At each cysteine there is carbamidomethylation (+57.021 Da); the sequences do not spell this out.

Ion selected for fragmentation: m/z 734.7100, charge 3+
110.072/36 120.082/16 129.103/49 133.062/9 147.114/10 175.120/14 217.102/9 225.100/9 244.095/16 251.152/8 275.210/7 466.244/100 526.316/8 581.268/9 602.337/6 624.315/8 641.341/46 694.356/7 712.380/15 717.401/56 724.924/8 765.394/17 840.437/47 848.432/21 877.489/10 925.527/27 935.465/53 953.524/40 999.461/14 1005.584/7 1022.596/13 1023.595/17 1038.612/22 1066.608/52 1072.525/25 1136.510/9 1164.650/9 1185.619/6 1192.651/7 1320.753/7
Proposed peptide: RQLQDAQILHSM[Oxidation]AIDSGFR
Estimated confidence: firm
Not ruled out: none in contention
Mods: oxidation on M12
Chemical formula: C93H152N30O30S
Calculated monoisotopic mass: 2201.1011 Da
Share of listed intensity explained: 73%
Protein match: tRNA wybutosine-synthesizing protein 3 homolog (TYW3, Q6IPR3)
Species: Homo sapiens
Observed mass: 2201.108 Da
What each peak is: 110.072 [imm(H)], 120.082 [imm(F)], 175.120 [y1], 225.100 [int. HS], 244.095 [int. QD], 251.152 [int. LH], 466.244 [y4], 526.316 [b4], 581.268 [y5], 602.337 [b10²⁺], 624.315 [b5-NH3], 641.341 [b5], 694.356 [y6], 712.380 [b6], 765.394 [y7], 840.437 [b7], 848.432 [y8-CH4SO], 925.527 [a8], 935.465 [y9-CH4SO], 953.524 [b8], 999.461 [y9], 1038.612 [a9], 1066.608 [b9], 1072.525 [y10-CH4SO]

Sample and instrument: The sample was taken from Homo sapiens. Fragmentation was carried out by HCD.